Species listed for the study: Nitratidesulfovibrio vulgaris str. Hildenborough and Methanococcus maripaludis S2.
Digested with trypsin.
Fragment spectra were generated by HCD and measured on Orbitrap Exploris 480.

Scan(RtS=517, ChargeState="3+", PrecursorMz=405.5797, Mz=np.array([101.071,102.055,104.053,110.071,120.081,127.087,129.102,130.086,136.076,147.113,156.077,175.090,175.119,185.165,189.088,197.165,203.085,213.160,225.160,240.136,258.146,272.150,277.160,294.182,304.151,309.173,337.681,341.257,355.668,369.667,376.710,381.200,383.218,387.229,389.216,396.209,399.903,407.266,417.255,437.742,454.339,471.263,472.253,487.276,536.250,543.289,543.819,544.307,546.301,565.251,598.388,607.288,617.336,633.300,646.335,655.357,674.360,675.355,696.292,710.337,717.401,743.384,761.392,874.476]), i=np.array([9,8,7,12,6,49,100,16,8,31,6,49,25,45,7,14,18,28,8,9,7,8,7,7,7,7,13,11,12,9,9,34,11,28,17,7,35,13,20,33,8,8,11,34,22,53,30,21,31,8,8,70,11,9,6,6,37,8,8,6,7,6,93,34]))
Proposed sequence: KLVISGAENRK
Confidence: very strong
Not ruled out: none close
PTMs: none | Mass error: +2.5 ppm | Matched intensity: 49% | Bonds covered: 9 of 10 | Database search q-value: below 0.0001 | Organism: Methanococcus maripaludis | Precursor neutral mass: 1213.717 Da
Fragment assignments: 129.102 [y1-H2O], 761.392 [y7], 674.360 [y6], 399.903 [precursor-NH3+++], 487.276 [y9++], 874.476 [y8], 381.200 [y7++], 437.742 [y8++], 546.301 [y4], 147.113 [y1], 543.819 [y10++], 417.255 [y3], 130.086 [y1-NH3], 337.681 [y6++], 341.257 [b3], 617.336 [y5], 240.136 [internal ISG-H2O], 102.055 [immonium E], 598.388 [b6], 454.339 [b4], 225.160 [b2-NH3], 258.146 [internal ISG], 309.173 [y5++], 743.384 [y7-H2O]